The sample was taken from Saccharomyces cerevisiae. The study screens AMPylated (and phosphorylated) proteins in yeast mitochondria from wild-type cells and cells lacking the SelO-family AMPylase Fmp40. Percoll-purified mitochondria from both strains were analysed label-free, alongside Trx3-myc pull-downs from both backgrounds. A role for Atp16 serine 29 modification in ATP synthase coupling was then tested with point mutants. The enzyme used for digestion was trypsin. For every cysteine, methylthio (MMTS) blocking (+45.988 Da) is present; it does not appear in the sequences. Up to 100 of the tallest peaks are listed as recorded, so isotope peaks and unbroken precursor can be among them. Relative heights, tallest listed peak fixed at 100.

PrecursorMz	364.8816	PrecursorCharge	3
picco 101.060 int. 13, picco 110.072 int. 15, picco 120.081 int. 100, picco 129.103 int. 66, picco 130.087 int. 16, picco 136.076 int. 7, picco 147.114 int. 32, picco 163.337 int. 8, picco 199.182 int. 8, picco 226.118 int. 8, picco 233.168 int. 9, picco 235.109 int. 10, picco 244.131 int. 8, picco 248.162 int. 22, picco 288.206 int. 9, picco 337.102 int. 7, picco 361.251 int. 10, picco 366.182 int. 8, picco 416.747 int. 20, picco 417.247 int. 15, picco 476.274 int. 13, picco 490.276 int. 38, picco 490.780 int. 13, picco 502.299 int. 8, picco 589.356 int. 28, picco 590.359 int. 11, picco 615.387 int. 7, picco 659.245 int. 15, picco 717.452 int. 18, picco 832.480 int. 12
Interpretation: IFDKLDLTK (prob. 99%)
Elemental formula: C51H85N11O15
Precursor mass error: +0.3 ppm
Intensity explained: 78%
Protein match: Mitochondrial transcription factor 1 (MTF1, P14908)
Position in protein: 32-40
Protein's organism: Saccharomyces cerevisiae
Observed mass: 1091.623 Da
Residues whose order the peaks leave open: none
Ion assignments: y1 (147.114); y2 (248.162); y3 (361.251); y4 (476.274); y5 (589.356); y6 (717.452); y7 (832.480); y7(2+) (416.747); y8(2+) (490.276); y1-H2O (129.103); y1-NH3 (130.087); b4-NH3(2+) (244.131); a2 (233.168); F immonium (120.081); y7(2+) M+1 (417.247); y8(2+) M+1 (490.780); y5 M+1 (590.359)